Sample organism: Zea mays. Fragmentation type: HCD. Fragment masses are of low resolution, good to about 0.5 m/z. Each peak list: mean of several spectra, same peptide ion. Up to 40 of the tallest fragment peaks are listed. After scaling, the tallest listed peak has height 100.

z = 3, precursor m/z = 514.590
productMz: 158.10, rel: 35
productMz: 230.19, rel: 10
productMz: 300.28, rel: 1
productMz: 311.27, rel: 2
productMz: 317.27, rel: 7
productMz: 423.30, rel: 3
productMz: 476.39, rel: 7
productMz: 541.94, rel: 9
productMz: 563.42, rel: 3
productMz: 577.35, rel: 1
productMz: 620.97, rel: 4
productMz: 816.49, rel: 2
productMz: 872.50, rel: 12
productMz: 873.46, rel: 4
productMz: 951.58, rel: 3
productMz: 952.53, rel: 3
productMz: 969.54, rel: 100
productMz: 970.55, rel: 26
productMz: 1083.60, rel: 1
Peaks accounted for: 317.27 (y(3)+); 872.50 (y(8)+); 969.54 (y(9)+); 541.94 (y(10)++); 620.97 (y(12)++); 158.10 (y(1)-NH3+); 951.58 (y(9)-H2O+); 952.53 (y(9)-NH3+); 476.39 (y(9)-H2O++); 873.46 (y(8)+ iso1); 970.55 (y(9)+ iso1)
Sequence: MVASALPGHMTEAAR
Confidence in the match: strong, 90%
Share of listed intensity explained: 90%; Residues whose order the peaks leave open: M1-A3, S4-A5, G8-E12, A13-R15